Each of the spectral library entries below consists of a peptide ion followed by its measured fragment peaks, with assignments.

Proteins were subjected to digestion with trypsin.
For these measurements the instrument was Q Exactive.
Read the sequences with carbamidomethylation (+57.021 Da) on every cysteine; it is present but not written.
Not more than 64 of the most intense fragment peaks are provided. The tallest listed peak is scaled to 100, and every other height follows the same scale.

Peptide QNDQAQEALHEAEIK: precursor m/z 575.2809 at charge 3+
129.103	46	y1-H2O
130.087	37	y1-NH3
147.113	52	y1
175.119	12	?
181.061	23	?
183.077	10	?
198.088	16	?
199.181	25	?
200.001	9	?
200.103	13	internal QA
209.056	14	?
226.083	33	b2-NH3
227.176	9	?
244.093	18	internal DQ
258.109	9	internal QE
260.197	55	y2
267.109	13	internal HE
311.136	9	internal AQE-H2O
323.099	23	?
324.083	12	?
329.146	11	internal AQE
330.130	9	internal EAE
338.147	9	internal HEA
340.126	12	b3-H2O
341.109	42	b3-NH3
358.136	20	b3
451.230	11	internal EALH
460.146	19	?
460.277	24	y4
467.190	37	internal HEAE
469.166	10	b4-NH3
478.159	9	?
539.223	12	b5-H2O
562.263	10	?
580.273	43	?
589.322	40	y5
651.311	28	?
667.279	14	b6-H2O
691.306	9	?
726.378	100	y6
762.343	17	?
780.355	16	b14-H2O^2
796.323	26	b7-H2O
839.463	41	y7
867.362	27	b8-H2O
873.375	28	?
890.400	11	?
891.388	24	?
910.502	42	y8
979.453	10	?
980.447	31	b9-H2O
1021.523	24	?
1033.408	42	?
1039.546	31	y9
1117.504	20	b10-H2O
1150.575	63	y10-NH3
1170.462	25	?
1238.632	21	y11
1246.546	35	b11-H2O
1317.584	18	b12-H2O
1349.675	18	y12-NH3
1385.557	20	?
1446.625	26	b13-H2O
1498.640	13	?
P(correct): 99%

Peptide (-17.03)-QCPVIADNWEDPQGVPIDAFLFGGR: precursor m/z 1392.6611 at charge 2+
197.129	3	internal PV
289.162	6	y3
302.922	1	?
310.213	2	internal PVI
354.214	1	?
369.123	4	b3
382.209	2	internal PQGV
414.199	1	internal IADN
436.232	5	y4
440.196	9	a4
468.191	21	b4
496.275	1	internal PVIAD
549.315	3	y5
553.280	2	a5
581.273	11	b5
600.277	1	?
652.312	2	b6
696.384	2	y6
714.238	1	?
731.264	2	?
767.418	22	y7
874.306	1	?
882.443	5	y8
1067.460	9	b9
1092.584	100	y10
1191.651	2	y11
1191.959	1	?
1248.680	6	y12
1295.504	2	?
1473.785	49	y14
1475.780	6	?
1542.782	1	?
1543.017	2	?
1588.812	7	y15
1718.853	5	?
2334.428	1	?
2618.234	2	?
P(correct): 99%

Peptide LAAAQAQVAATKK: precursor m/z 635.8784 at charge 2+
89.071	2	?
101.071	10	immonium Q
115.087	5	internal AA-CO
129.103	21	y1-H2O
130.086	5	y1-NH3
136.076	10	?
143.082	12	internal AA
147.113	18	y1
157.134	22	a2
183.077	2	?
185.129	48	b2
199.091	7	?
201.124	5	?
211.144	6	?
214.119	2	internal AAA
226.156	12	?
229.119	23	?
230.150	5	internal TK
244.166	100	?
256.166	34	b3
271.140	11	internal AAQ
275.208	6	y2
299.172	2	internal AQV
299.209	5	a4
311.135	2	?
327.203	9	b4
342.178	6	internal AAAQ
367.198	3	?
370.209	3	internal AQVA
376.256	11	y3
382.209	2	?
384.224	2	?
395.571	3	?
399.199	16	internal AQAQ
407.230	45	?
413.215	3	?
441.246	5	?
447.294	13	y4
455.263	4	b5
463.775	6	y9-H2O^2
464.271	8	y9-NH3^2
470.237	2	?
472.779	2	y9^2
481.242	5	?
490.780	6	?
518.330	24	y5
526.300	3	b6
536.272	6	?
544.319	2	?
552.281	3	?
569.305	3	?
617.401	21	y6
640.344	3	?
728.433	11	y7-NH3
745.459	31	y7
798.487	3	y8-H2O
816.496	80	y8
927.526	27	y9-NH3
944.553	41	y9
998.572	2	y10-NH3
1015.588	45	y10
1069.604	3	y11-NH3
1086.630	44	y11
1157.659	14	y12
P(correct): 99%

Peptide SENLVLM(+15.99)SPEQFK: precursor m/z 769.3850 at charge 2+
101.071	7	immonium Q
102.056	7	immonium E
110.072	57	?
112.016	10	?
120.081	40	immonium F
129.103	24	y1-H2O
130.087	14	y1-NH3
136.076	52	?
143.117	9	?
147.113	44	y1
159.076	9	?
173.130	9	?
175.119	8	?
185.165	68	?
187.071	11	?
189.087	27	a2
200.139	32	internal NL-CO
203.118	9	?
213.161	41	?
217.082	79	b2
227.105	11	internal PE
228.134	25	internal NL
240.135	7	?
244.095	9	internal EN
251.151	7	?
258.147	7	?
260.197	10	?
270.181	36	?
294.182	12	y2
327.202	21	internal NLV
331.125	100	b3
355.159	27	internal PEQ
399.184	9	?
404.229	8	y3-H2O
405.214	13	y3-NH3
408.615	7	?
411.185	8	?
416.212	11	a4
422.241	7	y3
444.212	51	b4
458.701	7	?
484.291	9	?
502.233	9	internal PEQF
510.255	7	?
577.817	7	?
612.347	8	?
648.333	66	y5
718.324	8	?
720.410	8	?
735.365	48	y6
763.351	8	?
806.746	8	?
818.400	11	y7-CH4SO
879.348	11	?
882.397	13	y7
893.566	8	?
931.482	74	y8-CH4SO
954.492	15	?
995.477	42	y8
1028.429	12	?
1030.548	13	?
1094.549	7	y9
1154.609	29	?
1325.722	11	?
P(correct): 99%